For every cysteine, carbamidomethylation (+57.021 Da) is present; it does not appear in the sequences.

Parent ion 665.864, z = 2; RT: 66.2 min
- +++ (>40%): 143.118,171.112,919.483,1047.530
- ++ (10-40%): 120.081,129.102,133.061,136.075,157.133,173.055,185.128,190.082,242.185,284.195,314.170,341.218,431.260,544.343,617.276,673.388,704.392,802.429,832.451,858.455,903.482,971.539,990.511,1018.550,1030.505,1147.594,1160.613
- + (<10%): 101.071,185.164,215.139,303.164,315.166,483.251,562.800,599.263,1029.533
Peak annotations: 133.061 -> y1 | 190.082 -> y2 | 303.164 -> y3 | 431.260 -> y4 | 544.343 -> y5 | 673.388 -> y6 | 802.429 -> y7 | 903.482 -> y8 | 990.511 -> y9 | 1047.530 -> y10 | 1160.613 -> y11 | 171.112 -> b2 | 284.195 -> b3 | 341.218 -> b4 | 173.055 -> y2-NH3 | 1030.505 -> y10-NH3 | 143.118 -> a2 | 242.185 -> internal LK
Top candidate: AVIGSTEELKIGN
Match probability: 0.99
Runners-up: none in contention
Mods: none
Formula: C57H99N15O21
Intensity explained: 58%
Cleavages seen: 11 of 12
From protein: Septin-6 (SEPTIN6, Q14141)
Taxon: Homo sapiens
Order not fixed by the main ion series: A1-V2

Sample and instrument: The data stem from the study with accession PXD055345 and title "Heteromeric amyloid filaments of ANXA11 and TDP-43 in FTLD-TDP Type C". Source organism: Homo sapiens. Conditions of this sample: material: prefrontal cortex, sarkosyl-insoluble filament extract; clinical group: FTLD-TDP type C; extract: sarkosyl-insoluble, chymotrypsin digest; fraction: 2. The sample was digested using chymotrypsin. Fragmentation by HCD; spectra measured on Q Exactive Plus.